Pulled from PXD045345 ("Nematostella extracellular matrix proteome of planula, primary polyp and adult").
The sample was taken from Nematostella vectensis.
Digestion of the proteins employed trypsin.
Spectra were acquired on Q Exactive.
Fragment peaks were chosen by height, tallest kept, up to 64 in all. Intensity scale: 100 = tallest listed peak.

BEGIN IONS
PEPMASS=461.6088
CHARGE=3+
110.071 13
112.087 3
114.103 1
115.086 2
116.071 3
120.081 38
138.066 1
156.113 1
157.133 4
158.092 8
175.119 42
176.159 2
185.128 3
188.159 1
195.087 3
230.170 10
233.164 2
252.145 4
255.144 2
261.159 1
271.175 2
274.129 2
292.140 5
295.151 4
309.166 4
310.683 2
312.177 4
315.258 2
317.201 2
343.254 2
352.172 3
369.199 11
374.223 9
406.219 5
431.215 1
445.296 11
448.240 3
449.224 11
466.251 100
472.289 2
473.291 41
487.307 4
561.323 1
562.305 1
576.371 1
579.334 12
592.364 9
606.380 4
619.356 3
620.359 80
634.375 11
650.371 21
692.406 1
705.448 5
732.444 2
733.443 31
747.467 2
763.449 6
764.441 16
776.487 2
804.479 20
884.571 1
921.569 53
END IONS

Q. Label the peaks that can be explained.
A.
imm. H: 110.071
imm. R-NH3: 112.087
imm. F: 120.081
internal-IA-CO: 157.133
y1-NH3: 158.092
y1: 175.119
internal-IA: 185.128
internal-GH: 195.087
tag ion: 230.170
internal-FI-CO: 233.164
internal-FI: 261.159
internal-PGH: 292.140
y2-NH3: 295.151
y2: 312.177
b1: 317.201
y3-NH3: 352.172
y3: 369.199
b2: 374.223
a3: 445.296
y4-H2O: 448.240
y4-NH3: 449.224
y4: 466.251
b3: 473.291
y5-NH3: 562.305
y5: 579.334
a4: 592.364
b4: 620.359
y6: 650.371
a5: 705.448
b5: 733.443
y7: 763.449
a6: 776.487
b6: 804.479

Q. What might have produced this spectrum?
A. [+229.1629]-SGVFIALPGHR
Chance of being right: 0.99

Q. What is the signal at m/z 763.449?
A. mz=763.449; ion=y7; description=the last 7 residues (IALPGHR), charge 1+